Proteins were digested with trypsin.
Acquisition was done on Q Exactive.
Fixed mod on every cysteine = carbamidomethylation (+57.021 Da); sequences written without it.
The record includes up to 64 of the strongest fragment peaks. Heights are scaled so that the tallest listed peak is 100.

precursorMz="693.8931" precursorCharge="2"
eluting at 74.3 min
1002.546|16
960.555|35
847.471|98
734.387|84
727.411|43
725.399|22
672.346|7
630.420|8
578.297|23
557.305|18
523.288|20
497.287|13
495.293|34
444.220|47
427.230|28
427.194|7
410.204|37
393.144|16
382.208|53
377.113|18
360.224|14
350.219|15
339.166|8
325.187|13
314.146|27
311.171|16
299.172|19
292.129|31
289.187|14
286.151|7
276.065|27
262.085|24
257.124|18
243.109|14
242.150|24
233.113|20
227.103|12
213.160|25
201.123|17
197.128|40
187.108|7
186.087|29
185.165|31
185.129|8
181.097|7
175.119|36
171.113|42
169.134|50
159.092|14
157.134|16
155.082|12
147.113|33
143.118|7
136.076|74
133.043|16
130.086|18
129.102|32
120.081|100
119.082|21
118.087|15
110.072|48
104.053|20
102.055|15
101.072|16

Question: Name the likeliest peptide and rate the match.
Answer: LGANAILGVSMAAAK (confident, 99%)

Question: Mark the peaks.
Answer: 847.47 [y9], 734.39 [y8], 171.11 [b2], 410.20 [b5-17], 960.56 [y10], 147.11 [y1], 129.10 [y1-18], 427.23 [b5], 314.15 [int. GANA], 242.15 [b3], 578.30 [y6], 104.05 [Imm-M], 523.29 [b6-17], 299.17 [int. NAI], 257.12 [int. ANA], 130.09 [y1-17], 201.12 [y2-17], 360.22 [y4], 243.11 [int. GAN], 289.19 [y3], 339.17 [b4-17], 143.12 [a2]

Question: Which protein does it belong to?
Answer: phosphopyruvate hydratase (Eno2, A0A1Q9CYF7, Symbiodinium microadriaticum), residues 1009 to 1023 (not unique: other genes encoding it, 1).

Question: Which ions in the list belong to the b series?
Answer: b2, b3 and b5.

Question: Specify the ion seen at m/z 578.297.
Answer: Peak at m/z 578.297, assigned y6: the last 6 residues (SMAAAK), charge 1+.

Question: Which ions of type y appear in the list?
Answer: y1, y3, y4, y6, y8, y9 and y10.